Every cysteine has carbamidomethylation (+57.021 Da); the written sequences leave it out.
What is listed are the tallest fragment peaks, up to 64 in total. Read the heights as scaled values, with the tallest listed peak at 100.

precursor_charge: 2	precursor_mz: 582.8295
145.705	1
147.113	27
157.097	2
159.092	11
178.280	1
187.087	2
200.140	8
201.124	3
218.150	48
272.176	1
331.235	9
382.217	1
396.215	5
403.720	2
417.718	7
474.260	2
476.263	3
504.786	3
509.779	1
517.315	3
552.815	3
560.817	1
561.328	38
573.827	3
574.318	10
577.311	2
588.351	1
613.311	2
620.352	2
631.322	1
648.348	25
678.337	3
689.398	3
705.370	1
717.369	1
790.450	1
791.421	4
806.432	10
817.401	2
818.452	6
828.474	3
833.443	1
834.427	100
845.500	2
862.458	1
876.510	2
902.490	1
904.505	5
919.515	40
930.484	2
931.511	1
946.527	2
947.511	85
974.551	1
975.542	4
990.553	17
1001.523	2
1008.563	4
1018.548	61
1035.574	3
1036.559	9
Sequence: [Carbamyl]-LYRTAWIAK
Posterior probability: 0.85
Competing matches: something else - 0.15
Formula: C55H85N15O13; Theoretical neutral mass: 1163.6451 Da; Mass error: -0.6 ppm; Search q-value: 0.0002; Neutral mass: 1163.644 Da; Residues the ladder does not order: none
Explained peaks: {"y1": 147.113, "y2": 218.150, "y3": 331.235, "y4": 517.315, "y5": 588.351, "y6": 689.398, "y7": 845.500, "y8": 1008.563, "y8²⁺": 504.786, "b1": 157.097, "b3": 476.263, "b4": 577.311, "b5": 648.348, "b6": 834.427, "b6²⁺": 417.718, "b7": 947.511, "b7²⁺": 474.260, "b8": 1018.548, "b8²⁺": 509.779, "y2-H2O": 200.140, "y2-NH3": 201.124, "y7-NH3": 828.474, "y8-H2O": 990.553, "b5-NH3": 631.322, "b6-NH3": 817.401, "b7-NH3": 930.484, "b8-NH3": 1001.523, "a5": 620.352, "a6": 806.432, "a7": 919.515, "parent-H2O²⁺": 573.827, "parent-NH3²⁺": 574.318, "Imm-W": 159.092}

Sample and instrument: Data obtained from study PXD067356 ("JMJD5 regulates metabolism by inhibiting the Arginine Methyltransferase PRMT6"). Organisms in this study: Homo sapiens and Mus musculus. Experimental condition: genotype: JMJD5 wild type. The peptides result from digestion with trypsin. Data were collected with HCD fragmentation on Orbitrap Fusion Lumos.